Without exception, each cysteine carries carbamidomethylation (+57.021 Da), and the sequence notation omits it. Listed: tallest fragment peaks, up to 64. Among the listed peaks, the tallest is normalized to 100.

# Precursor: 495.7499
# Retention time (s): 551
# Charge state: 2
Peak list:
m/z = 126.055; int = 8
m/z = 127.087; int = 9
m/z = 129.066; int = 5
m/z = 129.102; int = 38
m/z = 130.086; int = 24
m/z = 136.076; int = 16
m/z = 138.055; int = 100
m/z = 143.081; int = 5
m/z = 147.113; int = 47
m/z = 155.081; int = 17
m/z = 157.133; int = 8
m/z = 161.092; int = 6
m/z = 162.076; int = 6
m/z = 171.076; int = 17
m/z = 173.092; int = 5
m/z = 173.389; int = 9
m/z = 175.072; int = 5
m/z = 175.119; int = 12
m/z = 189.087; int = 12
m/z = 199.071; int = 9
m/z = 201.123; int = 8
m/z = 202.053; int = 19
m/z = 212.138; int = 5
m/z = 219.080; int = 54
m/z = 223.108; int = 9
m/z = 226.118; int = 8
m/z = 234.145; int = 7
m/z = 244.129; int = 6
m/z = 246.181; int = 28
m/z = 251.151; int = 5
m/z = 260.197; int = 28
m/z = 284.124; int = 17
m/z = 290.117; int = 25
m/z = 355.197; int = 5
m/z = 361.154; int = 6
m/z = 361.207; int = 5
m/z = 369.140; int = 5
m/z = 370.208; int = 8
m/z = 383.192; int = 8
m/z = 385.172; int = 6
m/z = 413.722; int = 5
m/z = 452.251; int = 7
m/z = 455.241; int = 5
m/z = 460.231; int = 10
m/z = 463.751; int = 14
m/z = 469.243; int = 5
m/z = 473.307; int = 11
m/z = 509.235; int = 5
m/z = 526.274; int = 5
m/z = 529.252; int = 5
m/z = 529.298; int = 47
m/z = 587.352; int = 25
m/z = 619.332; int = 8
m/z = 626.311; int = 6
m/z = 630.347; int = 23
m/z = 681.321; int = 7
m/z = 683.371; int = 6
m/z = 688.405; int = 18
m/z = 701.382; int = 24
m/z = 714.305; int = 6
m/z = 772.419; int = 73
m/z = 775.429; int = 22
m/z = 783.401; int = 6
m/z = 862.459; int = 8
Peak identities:
147.113	y1
246.181	y2
361.207	y3
529.298	y5
630.347	y6
701.382	y7
772.419	y8
460.231	y9^2
219.080	b2
290.117	b3
361.154	b4
129.102	y1-H2O
130.086	y1-NH3
683.371	y7-H2O
155.081	b2-CH4SO
226.118	b3-CH4SO
681.321	b8-CH4SO
463.751	prec-CH4SO^2
244.129	internal AAT
284.124	internal PAD
383.192	internal PADV
385.172	internal TPAD
Rank 1: AM[Oxidation]AATPADVK (secure, 99%)
PTMs: oxidation on M2
Molecular formula: C41H71N11O15S
Calculated mass: 989.4852 Da
Error: +0.1 ppm
Backbone bonds with an ion: 8 of 9

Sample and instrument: Sample conditions: organism: human gut microbiota; material: fecal microbes (stool). Proteolysis: trypsin. Fragmentation by HCD; spectra measured on Orbitrap Fusion.